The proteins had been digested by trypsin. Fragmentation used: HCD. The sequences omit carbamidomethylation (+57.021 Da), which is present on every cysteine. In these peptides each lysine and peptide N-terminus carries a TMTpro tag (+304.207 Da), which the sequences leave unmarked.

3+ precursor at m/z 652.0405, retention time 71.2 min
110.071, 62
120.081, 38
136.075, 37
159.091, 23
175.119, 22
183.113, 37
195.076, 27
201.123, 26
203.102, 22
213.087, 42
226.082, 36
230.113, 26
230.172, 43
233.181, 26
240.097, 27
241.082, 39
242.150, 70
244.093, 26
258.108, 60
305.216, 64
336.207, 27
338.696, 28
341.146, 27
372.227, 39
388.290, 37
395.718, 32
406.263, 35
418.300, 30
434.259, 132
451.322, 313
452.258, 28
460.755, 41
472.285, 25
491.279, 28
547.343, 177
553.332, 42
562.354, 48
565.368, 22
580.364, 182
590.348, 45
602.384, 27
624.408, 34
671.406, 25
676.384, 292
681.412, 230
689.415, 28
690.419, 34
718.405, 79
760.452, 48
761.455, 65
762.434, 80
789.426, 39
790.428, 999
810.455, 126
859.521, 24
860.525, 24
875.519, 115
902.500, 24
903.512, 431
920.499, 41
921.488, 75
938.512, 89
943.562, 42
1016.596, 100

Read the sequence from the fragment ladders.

Precursor m/z 652.0405 at 3+ works out to 1953.100 Da neutral mass.

y ladder (C-terminus first), start = water + proton (19.018):
y1 451.322: +432.304 = K(+304.21)
y2 580.364: +129.042 = E
y3 681.412: +101.048 = T
y4 810.455: +129.043 = E
y5 938.512: +128.057 = Q
From the last y ion to the whole peptide (MH+): 1015.59 = an unread stretch

The b-ion series, read from the N-terminus, with a start of 1.007 (one proton):
b1 434.259: +433.252 = E with the terminal +304.21
b2 547.343: +113.084 = L/I
b3 676.384: +129.041 = E
b4 790.428: +114.044 = N
b5 903.512: +113.084 = L/I
b6 1016.596: +113.084 = L/I

The assignment is ELENIIQETEK, and calculation gives its mass as 1953.092 Da. The mass differences alone cannot distinguish L from I.

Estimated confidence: secure, 99%
Interpreted peaks:
* 226.08 = internal-EN-18
* 230.11 = internal-QE-28
* 240.10 = internal-QE-18
* 242.15 = internal-IQ
* 244.09 = internal-EN
* 258.11 = internal-QE
* 305.22 = whole tag
* 406.26 = a1
* 434.26 = b1
* 451.32 = y1
* 460.76 = y5-18^2
* 547.34 = b2
* 562.35 = y2-18
* 580.36 = y2
* 676.38 = b3
* 681.41 = y3
* 762.43 = a4
* 790.43 = b4
* 810.46 = y4
* 875.52 = a5
* 903.51 = b5
* 920.50 = y5-18
* 921.49 = y5-17
* 938.51 = y5
* 1016.60 = b6